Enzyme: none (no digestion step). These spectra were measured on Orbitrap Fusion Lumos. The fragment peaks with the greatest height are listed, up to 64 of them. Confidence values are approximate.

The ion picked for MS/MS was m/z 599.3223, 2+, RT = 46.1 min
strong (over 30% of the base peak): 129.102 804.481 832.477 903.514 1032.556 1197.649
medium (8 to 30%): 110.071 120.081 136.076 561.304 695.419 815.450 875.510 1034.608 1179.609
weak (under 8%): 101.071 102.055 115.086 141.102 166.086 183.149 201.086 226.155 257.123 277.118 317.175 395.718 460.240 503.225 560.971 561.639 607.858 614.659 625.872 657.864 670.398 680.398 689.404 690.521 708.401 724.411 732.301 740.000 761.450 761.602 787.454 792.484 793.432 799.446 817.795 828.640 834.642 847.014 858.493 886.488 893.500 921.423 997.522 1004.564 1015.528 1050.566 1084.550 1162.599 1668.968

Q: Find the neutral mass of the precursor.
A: 1196.630 Da, the result of (m/z minus 1.00728) times 2.

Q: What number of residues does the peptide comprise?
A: Number of residues: 10.

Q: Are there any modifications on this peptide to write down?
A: No, there is none to report.

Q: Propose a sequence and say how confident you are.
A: LPRLTNHAEF (very high, 99%)

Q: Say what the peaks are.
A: 102.055 = imm E; 110.071 = imm H; 120.081 = imm F; 166.086 = y1; 183.149 = a2; 201.086 = int. AE; 277.118 = y2-18; 503.225 = y4; 695.419 = b6; 804.481 = a7; 815.450 = b7-17; 832.477 = b7; 886.488 = b8-17; 903.514 = b8; 1004.564 = a9; 1015.528 = b9-17; 1032.556 = b9; 1084.550 = y9

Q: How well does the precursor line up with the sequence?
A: Against the calculated m/z of 599.3224, the error is -0.1 ppm.

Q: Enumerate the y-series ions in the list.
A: y1, y4 and y9.

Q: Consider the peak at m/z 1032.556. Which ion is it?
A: The signal at m/z 1032.556 corresponds to b9, namely the first 9 residues (LPRLTNHAE), charge 1+.

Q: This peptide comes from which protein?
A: WD repeat-containing protein 47 (WDR47, O94967, Homo sapiens), residues 143 to 152.